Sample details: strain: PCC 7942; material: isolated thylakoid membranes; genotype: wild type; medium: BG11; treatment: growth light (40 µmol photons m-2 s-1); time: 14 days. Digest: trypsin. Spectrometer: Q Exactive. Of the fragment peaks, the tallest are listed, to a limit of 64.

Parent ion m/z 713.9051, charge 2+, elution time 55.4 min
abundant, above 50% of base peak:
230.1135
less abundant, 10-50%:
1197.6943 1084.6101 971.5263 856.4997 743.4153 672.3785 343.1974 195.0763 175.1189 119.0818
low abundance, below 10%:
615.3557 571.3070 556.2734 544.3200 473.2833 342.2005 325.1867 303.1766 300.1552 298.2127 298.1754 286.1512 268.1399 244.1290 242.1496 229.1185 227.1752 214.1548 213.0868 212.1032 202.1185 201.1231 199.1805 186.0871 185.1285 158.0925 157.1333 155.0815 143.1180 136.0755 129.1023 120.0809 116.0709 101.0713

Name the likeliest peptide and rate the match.
TQLIDLAGAAGIQR
Chance of being right: 99%

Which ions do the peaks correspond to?
101.0713 Q immonium | 157.1333 internal LA-28 | 158.0925 y1-17 | 175.1189 y1 | 185.1285 internal LA | 199.1805 internal LI-28 | 201.1231 internal ID-28 | 202.1185 a2 | 212.1032 b2-18 | 213.0868 b2-17 | 214.1548 internal QL-28 | 227.1752 internal LI | 229.1185 internal ID | 230.1135 b2 | 242.1496 internal QL | 286.1512 y2-17 | 300.1552 internal DLA | 303.1766 y2 | 325.1867 b3-18 | 342.2005 internal LID | 343.1974 b3 | 473.2833 y4 | 544.3200 y5 | 571.3070 b5 | 615.3557 y6 | 672.3785 y7 | 743.4153 y8 | 856.4997 y9 | 971.5263 y10 | 1084.6101 y11 | 1197.6943 y12